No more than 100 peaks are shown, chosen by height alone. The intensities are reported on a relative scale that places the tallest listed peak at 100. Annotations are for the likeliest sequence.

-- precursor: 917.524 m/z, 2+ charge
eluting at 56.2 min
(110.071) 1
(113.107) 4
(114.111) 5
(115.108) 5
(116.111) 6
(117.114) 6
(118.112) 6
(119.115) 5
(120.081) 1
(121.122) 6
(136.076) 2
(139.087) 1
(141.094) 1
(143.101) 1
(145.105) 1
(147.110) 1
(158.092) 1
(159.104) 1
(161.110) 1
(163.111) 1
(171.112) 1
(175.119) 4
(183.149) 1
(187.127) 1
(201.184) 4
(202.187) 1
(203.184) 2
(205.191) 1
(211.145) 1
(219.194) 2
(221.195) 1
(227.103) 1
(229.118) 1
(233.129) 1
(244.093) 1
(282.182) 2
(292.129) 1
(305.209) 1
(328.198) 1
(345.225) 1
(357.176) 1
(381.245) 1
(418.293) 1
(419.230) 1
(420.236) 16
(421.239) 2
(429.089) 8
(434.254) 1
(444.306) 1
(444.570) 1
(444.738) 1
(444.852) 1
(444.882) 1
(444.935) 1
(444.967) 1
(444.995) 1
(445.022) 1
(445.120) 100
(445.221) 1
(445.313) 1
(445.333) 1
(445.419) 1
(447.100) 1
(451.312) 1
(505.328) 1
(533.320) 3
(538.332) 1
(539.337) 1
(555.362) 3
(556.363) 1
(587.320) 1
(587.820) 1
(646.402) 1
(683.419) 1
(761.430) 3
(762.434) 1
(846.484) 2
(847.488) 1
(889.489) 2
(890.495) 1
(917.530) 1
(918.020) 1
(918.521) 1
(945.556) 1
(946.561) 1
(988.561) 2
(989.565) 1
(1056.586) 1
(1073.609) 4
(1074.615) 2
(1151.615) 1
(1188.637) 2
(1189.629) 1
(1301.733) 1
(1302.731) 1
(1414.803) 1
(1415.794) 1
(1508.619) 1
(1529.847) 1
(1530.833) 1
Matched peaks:
175.12 y1 +R
345.23 y3 +AV
555.36 y5 +PL
683.42 y6 +Q
846.48 y7 +Y
945.56 y8 +V
1073.61 y9 +Q
1188.64 y10 +D
1301.73 y11 +L
1414.80 y12 +I
420.24 b1 +(itraq8)-D
533.32 b2 +I
646.40 b3 +L
761.43 b4 +D
889.49 b5 +Q
988.56 b6 +V
1151.62 b7 +Y
158.09 y1-NH3
328.20 y3-NH3
538.33 y5-NH3
1056.59 y9-NH3
505.33 a2
917.53 precursor 2+
282.18 int(PLA)
357.18 int(LDQ)
381.25 int(PLAV)
136.08 imm. Y
305.21 intact tag
113.11 tag reporter
114.11 tag reporter
115.11 tag reporter
116.11 tag reporter
117.11 tag reporter
118.11 tag reporter
119.12 tag reporter
121.12 tag reporter
421.24 b1 isotope
539.34 y5-NH3 isotope
556.36 y5 isotope
762.43 b4 isotope
847.49 y7 isotope
890.50 b5 isotope
918.02 precursor 2+ isotope
918.52 precursor 2+ 2nd isotope
946.56 y8 isotope
989.57 b6 isotope
1074.62 y9 isotope
1189.63 y10 isotope
1302.73 y11 isotope
1415.79 y12 isotope
Shortlist:
* (itraq8)-DILDQVYQPLAVR (0.99)
Theoretical neutral mass: 1833.0303 Da; Explained intensity: 44%; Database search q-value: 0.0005; Observed mass: 1833.033 Da; Residues whose order the peaks leave open: P9-L10, A11-V12

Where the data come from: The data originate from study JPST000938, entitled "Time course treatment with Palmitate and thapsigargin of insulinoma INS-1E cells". This sample is of Rattus rattus origin. Conditions of this sample: material: INS-1E insulinoma cells; strain: INS-1E. Peptides were produced with trypsin as the protease. Run on LTQ Orbitrap Velos, fragmented with HCD.